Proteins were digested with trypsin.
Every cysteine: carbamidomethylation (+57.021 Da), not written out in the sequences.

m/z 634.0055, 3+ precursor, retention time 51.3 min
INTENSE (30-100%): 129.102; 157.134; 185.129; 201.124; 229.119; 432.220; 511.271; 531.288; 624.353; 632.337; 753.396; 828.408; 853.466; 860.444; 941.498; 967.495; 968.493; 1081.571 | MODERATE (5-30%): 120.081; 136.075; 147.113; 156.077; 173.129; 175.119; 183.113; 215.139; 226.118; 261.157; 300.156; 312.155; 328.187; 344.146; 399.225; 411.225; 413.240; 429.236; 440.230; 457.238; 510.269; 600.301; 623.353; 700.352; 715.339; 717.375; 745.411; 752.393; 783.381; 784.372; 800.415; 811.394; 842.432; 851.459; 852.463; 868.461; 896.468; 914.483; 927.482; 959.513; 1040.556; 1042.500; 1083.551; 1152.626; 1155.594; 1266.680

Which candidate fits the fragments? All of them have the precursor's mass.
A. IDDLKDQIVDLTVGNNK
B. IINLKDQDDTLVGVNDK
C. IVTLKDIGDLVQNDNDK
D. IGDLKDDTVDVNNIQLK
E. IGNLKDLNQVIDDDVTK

Answer: A

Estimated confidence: 99%
What each peak is: 828.408 = b7 | 860.444 = y8 | 632.337 = y6 | 432.220 = y4 | 129.102 = y1-18 | 201.124 = a2 | 531.288 = y5 | 941.498 = b8 | 229.119 = b2 | 745.411 = y7 | 457.238 = b4 | 1155.594 = b10 | 959.513 = y9 | 344.146 = b3 | 261.157 = y2 | 700.352 = b6 | 328.187 = internal-IVD | 429.236 = a4 | 147.113 = y1 | 868.461 = b16-18^2+ | 842.432 = y8-18 | 811.394 = b7-17 | 800.415 = a7 | 1040.556 = b9